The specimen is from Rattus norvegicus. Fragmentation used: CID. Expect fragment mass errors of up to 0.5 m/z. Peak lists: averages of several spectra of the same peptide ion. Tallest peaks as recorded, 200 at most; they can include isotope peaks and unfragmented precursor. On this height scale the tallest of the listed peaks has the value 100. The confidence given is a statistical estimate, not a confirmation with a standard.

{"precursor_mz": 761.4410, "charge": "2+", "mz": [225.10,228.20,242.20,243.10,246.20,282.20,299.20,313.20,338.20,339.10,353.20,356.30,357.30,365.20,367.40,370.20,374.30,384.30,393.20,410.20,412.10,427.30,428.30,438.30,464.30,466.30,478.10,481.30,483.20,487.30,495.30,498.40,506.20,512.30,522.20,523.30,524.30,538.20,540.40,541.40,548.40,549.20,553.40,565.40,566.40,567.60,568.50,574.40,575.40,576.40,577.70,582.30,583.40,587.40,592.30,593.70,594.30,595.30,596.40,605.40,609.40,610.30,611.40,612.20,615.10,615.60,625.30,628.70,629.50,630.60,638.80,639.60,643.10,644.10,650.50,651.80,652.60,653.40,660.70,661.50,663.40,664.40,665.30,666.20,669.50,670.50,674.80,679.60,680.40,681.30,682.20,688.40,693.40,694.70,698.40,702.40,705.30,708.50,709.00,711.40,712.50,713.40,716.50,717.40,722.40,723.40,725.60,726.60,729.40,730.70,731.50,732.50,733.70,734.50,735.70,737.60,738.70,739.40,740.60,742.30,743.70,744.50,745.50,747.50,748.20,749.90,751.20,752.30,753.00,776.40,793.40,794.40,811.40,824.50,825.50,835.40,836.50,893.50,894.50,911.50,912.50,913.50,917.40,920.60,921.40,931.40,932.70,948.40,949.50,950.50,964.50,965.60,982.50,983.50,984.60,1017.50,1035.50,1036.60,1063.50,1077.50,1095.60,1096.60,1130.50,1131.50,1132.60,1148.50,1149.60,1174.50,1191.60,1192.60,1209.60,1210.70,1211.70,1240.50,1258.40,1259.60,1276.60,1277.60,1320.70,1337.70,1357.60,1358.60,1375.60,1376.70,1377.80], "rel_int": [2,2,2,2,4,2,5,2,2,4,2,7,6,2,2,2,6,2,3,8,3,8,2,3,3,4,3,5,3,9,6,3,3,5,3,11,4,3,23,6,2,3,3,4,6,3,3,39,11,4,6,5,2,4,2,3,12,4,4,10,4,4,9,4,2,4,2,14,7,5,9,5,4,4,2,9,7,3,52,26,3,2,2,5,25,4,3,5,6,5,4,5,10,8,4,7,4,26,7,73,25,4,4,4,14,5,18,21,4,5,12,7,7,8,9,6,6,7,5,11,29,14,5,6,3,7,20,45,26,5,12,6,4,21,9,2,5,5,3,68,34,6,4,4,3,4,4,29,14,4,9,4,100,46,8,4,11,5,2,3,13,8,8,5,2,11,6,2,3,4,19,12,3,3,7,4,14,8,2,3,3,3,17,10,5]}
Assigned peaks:
246.20 y2+
374.30 y3+
487.30 y4+
574.40 y5+
711.40 y6+
824.50 y7+
911.50 y8+
982.50 y9+
1095.60 y10+
1209.60 y11+
605.40 y11++
1337.70 y12+
669.50 y12++
313.20 b3+
427.30 b4+
540.40 b5+
611.40 b6+
698.40 b7+
811.40 b8+
948.40 b9+
1035.50 b10+
1148.50 b11+
1276.60 b12+
1375.60 b13+
693.40 y6-H2O+
893.50 y8-H2O+
964.50 y9-H2O+
1191.60 y11-H2O+
410.20 b4-NH3+
522.20 b5-H2O+
523.30 b5-NH3+
594.30 b6-NH3+
680.40 b7-H2O+
793.40 b8-H2O+
1017.50 b10-H2O+
1130.50 b11-H2O+
512.30 a5+
752.30 prec-H2O++
428.30 b4+ M+1
524.30 b5-NH3+ M+1
541.40 b5+ M+1
575.40 y5+ M+1
595.30 b6-NH3+ M+1
712.50 y6+ M+1
825.50 y7+ M+1
912.50 y8+ M+1
949.50 b9+ M+1
965.60 y9-H2O+ M+1
983.50 y9+ M+1
1036.60 b10+ M+1
1096.60 y10+ M+1
1149.60 b11+ M+1
1210.70 y11+ M+1
1277.60 b12+ M+1
1376.70 b13+ M+1
Call: AIQNLASIHSLQVK
Chance of being right: 99%
PTMs: none; Molecular formula: C67H116N20O20; Intensity explained: 53%; Source protein: Glycine N-acyltransferase (Glyat, Q5PQT3); Protein positions: 114-127; Species: Rattus norvegicus